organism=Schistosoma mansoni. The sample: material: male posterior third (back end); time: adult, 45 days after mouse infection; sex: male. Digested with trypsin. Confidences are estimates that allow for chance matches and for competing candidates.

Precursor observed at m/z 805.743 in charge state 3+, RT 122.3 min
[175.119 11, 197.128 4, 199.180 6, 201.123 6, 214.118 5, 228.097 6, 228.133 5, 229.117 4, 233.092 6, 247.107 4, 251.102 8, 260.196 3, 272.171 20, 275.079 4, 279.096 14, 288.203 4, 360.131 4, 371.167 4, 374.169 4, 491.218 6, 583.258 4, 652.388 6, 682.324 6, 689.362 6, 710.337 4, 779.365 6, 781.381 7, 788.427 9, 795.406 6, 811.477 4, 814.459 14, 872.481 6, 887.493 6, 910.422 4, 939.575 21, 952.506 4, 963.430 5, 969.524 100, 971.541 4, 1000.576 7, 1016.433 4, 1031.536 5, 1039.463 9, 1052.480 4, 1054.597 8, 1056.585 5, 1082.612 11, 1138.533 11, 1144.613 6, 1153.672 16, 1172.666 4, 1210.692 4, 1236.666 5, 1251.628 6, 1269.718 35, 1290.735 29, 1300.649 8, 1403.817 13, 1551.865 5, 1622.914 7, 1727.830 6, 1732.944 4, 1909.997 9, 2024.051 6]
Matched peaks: 1290.735 (y12); 939.575 (y9); 1153.672 (y11); 279.096 (b2); 1403.817 (y13); 1909.997 (y17); 251.102 (a2); 1054.597 (y10); 2024.051 (y18); 811.477 (y15^2+); 360.131 (internal C[Carbamidomethyl]QA); 374.169 (b3-18); 1732.944 (y16-17); 260.196 (y2)
Peptide call: YDINC[Carbamidomethyl]QAFLHVDNRPGAALLK
Probability correct: 99%
Calculated mass: 2414.2165 Da | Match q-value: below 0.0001 | Taxon: Schistosoma mansoni